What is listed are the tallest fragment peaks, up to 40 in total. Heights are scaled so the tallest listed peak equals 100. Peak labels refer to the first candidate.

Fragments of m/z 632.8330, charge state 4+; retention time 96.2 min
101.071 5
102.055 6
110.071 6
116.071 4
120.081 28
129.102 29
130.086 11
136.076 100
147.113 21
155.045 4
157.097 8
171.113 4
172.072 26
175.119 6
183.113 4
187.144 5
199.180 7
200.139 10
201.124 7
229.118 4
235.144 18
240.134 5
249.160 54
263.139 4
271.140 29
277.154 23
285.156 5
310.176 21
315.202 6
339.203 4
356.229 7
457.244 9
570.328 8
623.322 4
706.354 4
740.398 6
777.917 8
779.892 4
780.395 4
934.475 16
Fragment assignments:
136.076	immonium Y
249.160	a2
129.102	y1-H2O
271.140	internal VGN
120.081	immonium F
172.072	internal GN
277.154	b2
310.176	y2
147.113	y1
235.144	internal YV-CO
934.475	y15++
130.086	y1-NH3
457.244	y3
157.097	internal VG
570.328	y4
777.917	y12++
201.124	internal DL-CO
102.055	immonium E
740.398	b7-NH3
285.156	internal GNL
623.322	y15+++
263.139	internal YV
229.118	internal DL
Putative peptide: IYVGNLPTDVREKDLEDLFYK isolated at M+1
Match confidence: 90%
PTMs: none; Chemical formula: C116H179N27O36; From protein: Serine/arginine-rich splicing factor 9 (SRSF9, Q13242); Taxon: Homo sapiens; Neutral mass: 2527.303 Da (M+1 peak)

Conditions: Organism(s): Homo sapiens. The protease here was trypsin. Fragmentation by HCD.